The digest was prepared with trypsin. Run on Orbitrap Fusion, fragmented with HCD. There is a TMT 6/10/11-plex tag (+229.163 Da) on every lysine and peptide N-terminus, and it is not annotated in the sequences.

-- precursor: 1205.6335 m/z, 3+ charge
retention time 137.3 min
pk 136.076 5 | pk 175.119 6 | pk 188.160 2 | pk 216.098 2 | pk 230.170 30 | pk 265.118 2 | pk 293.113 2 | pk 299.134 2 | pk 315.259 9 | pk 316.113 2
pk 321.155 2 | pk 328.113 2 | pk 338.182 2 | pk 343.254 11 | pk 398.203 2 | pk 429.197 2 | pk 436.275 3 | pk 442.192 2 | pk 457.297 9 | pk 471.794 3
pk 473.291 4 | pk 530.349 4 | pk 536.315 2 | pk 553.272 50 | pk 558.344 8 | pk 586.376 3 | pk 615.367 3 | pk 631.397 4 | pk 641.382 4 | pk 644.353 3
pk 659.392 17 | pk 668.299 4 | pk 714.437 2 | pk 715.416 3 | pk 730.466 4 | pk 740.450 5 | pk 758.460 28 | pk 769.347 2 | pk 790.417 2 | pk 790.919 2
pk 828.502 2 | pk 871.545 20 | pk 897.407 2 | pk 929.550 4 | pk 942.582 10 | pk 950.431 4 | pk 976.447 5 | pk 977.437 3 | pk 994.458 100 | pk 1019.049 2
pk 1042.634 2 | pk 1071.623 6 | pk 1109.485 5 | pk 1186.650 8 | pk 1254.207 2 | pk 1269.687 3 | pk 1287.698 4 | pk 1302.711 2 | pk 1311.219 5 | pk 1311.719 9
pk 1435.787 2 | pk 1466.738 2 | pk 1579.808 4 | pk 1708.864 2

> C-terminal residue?
Arginine, written R.

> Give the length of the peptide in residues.
The peptide has 29 residues.

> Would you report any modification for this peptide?
No.

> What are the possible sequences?
1. INTTVIAEDTYELTLEIKDPGATDGGTYR (0.99)

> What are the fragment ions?
175.119	y1
338.182	y2
553.272	y5
668.299	y6
769.347	y7
897.407	y9
994.458	y10
1109.485	y11
1466.738	y12
790.417	y13²⁺
1708.864	y14
343.254	b1
457.297	b2
558.344	b3
659.392	b4
758.460	b5
871.545	b6
942.582	b7
1071.623	b8
1186.650	b9
1287.698	b10
1579.808	b12
1311.219	b19²⁺
321.155	y2-NH3
976.447	y10-H2O
977.437	y10-NH3
641.382	b4-H2O
740.450	b5-H2O
1269.687	b10-H2O
1302.711	b19-NH3²⁺
315.259	a1
530.349	a3
631.397	a4
730.466	a5
216.098	internal-NT
265.118	internal-TY
293.113	internal-YE
316.113	internal-AED
429.197	internal-IAED
442.192	internal-PGATD
473.291	internal-KD
586.376	internal-IKD
715.416	internal-EIKD
136.076	immonium Y
230.170	intact tag
790.919	y13²⁺ isotope
1311.719	b19²⁺ isotope

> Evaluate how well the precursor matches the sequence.
The m/z should be 1205.6329 in theory, so the error is +0.5 ppm.

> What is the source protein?
Bent, isoform F (bt, D1YSG0), residues 486 to 514 (other genes whose proteins hold it: 5).

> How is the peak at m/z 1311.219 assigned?
Peak at m/z 1311.219, assigned b19²⁺: the first 19 residues (INTTVIAEDTYELTLEIKD), charge 2+.